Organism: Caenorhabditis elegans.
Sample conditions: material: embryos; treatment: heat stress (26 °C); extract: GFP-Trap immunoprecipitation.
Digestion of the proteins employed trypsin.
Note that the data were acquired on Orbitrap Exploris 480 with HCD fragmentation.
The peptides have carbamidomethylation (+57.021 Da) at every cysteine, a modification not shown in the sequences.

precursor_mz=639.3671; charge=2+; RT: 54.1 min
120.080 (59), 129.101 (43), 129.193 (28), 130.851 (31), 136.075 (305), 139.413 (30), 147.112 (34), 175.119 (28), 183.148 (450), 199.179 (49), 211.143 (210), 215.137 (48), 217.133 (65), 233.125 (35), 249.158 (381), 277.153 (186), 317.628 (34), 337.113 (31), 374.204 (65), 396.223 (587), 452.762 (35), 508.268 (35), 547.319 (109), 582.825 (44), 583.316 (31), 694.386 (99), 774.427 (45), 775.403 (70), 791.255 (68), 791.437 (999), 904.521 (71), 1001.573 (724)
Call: IYPLPFATSIR (very strong, 99%)
Monoisotopic mass: 1276.7180 Da | Cleavages seen: 7 of 10 | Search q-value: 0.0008 | Protein match: Nuclear Hormone Receptor family (nhr-119, G4SCE4) | Taxon: Caenorhabditis elegans | Neutral mass: 1276.720 Da
Peak labels: Imm-F (120.080), Imm-Y (136.075), y1 (175.119), PL-CO internal (183.148), PL internal (211.143), a2 (249.158), b2 (277.153), b3 (374.204), y7++ (396.223), y8++ (452.762), y5 (547.319), y10++ (582.825), y6 (694.386), y7 (791.437), y8 (904.521), y9 (1001.573)